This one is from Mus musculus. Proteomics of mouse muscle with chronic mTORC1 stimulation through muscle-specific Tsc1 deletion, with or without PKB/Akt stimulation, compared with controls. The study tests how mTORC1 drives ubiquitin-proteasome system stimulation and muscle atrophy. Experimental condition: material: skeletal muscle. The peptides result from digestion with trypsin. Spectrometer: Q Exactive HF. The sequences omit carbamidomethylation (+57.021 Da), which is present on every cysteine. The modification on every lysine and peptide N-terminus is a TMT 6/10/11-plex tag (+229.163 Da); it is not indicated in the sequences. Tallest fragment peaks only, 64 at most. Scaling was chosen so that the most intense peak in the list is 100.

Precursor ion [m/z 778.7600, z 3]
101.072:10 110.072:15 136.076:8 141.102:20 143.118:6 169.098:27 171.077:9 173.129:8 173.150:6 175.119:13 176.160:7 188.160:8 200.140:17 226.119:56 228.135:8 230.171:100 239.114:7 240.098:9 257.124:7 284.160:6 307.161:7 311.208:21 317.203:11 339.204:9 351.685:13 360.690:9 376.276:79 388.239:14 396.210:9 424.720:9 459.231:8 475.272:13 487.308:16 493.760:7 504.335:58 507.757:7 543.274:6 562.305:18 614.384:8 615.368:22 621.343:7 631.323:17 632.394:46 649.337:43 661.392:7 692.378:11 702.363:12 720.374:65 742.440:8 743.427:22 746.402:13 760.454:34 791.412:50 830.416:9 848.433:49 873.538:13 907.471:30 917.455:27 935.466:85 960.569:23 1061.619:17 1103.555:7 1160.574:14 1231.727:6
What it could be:
#1 SASSSAAGSPAGLTSLQQQK: 0.99
Modifications: only the fixed ones
Monoisotopic mass: 2333.2592 Da
Precursor error: -0.5 ppm
Share of listed intensity explained: 81%
Measured neutral mass: 2333.258 Da
Order not shown by the fragments: P10-A11
Assigned peaks: 376.28 (y1), 504.34 (y2), 632.39 (y3), 760.45 (y4), 873.54 (y5), 960.57 (y6), 1061.62 (y7), 1231.73 (y9), 317.20 (b1), 388.24 (b2), 475.27 (b3), 562.31 (b4), 649.34 (b5), 720.37 (b6), 791.41 (b7), 848.43 (b8), 935.47 (b9), 1103.56 (b11), 1160.57 (b12), 487.31 (y2-NH3), 614.38 (y3-H2O), 615.37 (y3-NH3), 742.44 (y4-H2O), 743.43 (y4-NH3), 631.32 (b5-H2O), 702.36 (b6-H2O), 830.42 (b8-H2O), 917.46 (b9-H2O), 621.34 (a5), 692.38 (a6), 907.47 (a9), 141.10 (internal PA-CO), 169.10 (internal PA), 226.12 (internal PAG), 257.12 (internal QQ), 339.20 (internal PAGL), 101.07 (immonium Q), 230.17 (cleaved tag)